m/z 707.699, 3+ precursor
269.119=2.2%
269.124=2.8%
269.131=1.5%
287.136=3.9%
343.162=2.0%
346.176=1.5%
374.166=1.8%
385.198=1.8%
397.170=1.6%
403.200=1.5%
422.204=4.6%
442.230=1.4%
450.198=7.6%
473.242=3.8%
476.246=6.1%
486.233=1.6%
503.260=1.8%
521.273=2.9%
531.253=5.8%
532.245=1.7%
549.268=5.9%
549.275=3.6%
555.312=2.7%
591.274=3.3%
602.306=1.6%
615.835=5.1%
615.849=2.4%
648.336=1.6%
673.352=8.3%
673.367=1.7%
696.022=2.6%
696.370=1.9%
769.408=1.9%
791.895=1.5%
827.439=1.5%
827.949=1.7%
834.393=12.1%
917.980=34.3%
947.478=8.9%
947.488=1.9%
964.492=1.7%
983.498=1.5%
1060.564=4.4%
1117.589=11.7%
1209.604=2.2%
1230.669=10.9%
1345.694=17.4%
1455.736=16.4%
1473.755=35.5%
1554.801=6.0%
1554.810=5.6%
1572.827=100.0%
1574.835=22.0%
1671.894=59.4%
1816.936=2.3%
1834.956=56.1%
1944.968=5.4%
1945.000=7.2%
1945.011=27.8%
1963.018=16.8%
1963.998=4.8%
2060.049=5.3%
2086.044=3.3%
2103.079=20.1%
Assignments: 476.246 = y5; 591.274 = y6; 834.393 = y8; 947.478 = y9; 1060.564 = y10; 1117.589 = y11; 1230.669 = y12; 615.835 = y12^2+; 1345.694 = y13; 673.352 = y13^2+; 1473.755 = y14; 1572.827 = y15; 1671.894 = y16; 1834.956 = y17; 917.980 = y17^2+; 1963.018 = y18; 287.136 = b3; 450.198 = b4; 549.268 = b5; 648.336 = b6; 1455.736 = y14-H2O; 1554.810 = y15-H2O; 827.439 = y16-H2O^2+; 1816.936 = y17-H2O; 1945.000 = y18-H2O; 269.124 = b3-H2O; 531.253 = b5-H2O; 532.245 = b5-NH3; 422.204 = a4; 521.273 = a5; 343.162 = internal VQD; 442.230 = internal VVQD
Interpretation: GTQYVVQDLGIIKDDASNGK (high)
Monoisotopic mass: 2120.0750 Da | Species: Chryseobacterium nematophagum

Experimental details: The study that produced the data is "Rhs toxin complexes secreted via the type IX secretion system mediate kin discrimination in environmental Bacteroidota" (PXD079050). The biological material was derived from Chryseobacterium nematophagum. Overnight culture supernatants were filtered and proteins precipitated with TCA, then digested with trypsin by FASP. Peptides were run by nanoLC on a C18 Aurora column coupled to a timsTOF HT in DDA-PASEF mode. The sample: material: culture supernatant (secreted proteins); genotype: wild type; time: overnight culture; extract: TCA precipitation. Proteolysis: trypsin. MS instrument: timsTOF HT.